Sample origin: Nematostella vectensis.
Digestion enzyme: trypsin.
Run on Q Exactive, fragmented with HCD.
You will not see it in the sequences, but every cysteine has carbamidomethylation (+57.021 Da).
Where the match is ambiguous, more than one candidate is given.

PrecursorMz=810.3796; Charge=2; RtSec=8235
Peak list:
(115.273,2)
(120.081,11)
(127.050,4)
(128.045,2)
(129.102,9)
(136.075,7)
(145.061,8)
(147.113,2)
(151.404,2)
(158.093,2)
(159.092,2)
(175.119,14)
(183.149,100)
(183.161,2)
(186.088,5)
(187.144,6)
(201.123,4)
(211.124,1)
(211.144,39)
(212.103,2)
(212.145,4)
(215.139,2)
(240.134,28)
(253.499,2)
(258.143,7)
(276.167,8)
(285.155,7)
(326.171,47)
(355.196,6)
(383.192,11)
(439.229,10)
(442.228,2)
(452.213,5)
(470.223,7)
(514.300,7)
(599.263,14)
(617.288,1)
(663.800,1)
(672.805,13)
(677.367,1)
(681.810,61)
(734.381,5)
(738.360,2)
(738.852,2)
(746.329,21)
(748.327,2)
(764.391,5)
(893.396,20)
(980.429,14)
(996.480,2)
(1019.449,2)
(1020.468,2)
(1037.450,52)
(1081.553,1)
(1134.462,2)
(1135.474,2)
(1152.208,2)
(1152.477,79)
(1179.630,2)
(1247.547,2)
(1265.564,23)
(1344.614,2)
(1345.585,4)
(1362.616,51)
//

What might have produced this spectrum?
[Carbamyl]-TIPLDGSFFCYTR - 85%

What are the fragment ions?
| m/z | ion |
|---|---|
| 175.12 | y1 |
| 276.17 | y2 |
| 439.23 | y3 |
| 599.26 | y4 |
| 746.33 | y5 |
| 893.40 | y6 |
| 980.43 | y7 |
| 1037.45 | y8 |
| 1152.48 | y9 |
| 1265.56 | y10 |
| 1362.62 | y11 |
| 681.81 | y11 2+ |
| 738.36 | y12 2+ |
| 145.06 | b1 |
| 258.14 | b2 |
| 355.20 | b3 |
| 158.09 | y1-NH3 |
| 1019.45 | y8-H2O |
| 1134.46 | y9-H2O |
| 1247.55 | y10-H2O |
| 1345.59 | y11-NH3 |
| 672.81 | y11-H2O 2+ |
| 240.13 | b2-H2O |
| 183.15 | internal IP-CO |
| 211.14 | internal IP |
| 326.17 | internal PLD |
| 383.19 | internal PLDG |
| 470.22 | internal PLDGS |
| 120.08 | imm(F) |
| 136.08 | imm(Y) |
| 1135.47 | y9-H2O isotope |

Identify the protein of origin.
Aldehyde dehydrogenase domain-containing protein (NEMVEDRAFT_v1g179476, A7RLS5), residues 166 to 178.

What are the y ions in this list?
y1, y2, y3, y4, y5, y6, y7, y8, y9, y10, y11 and y12.

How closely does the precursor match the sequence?
Since the calculated m/z is 810.3798, the error works out to -0.2 ppm.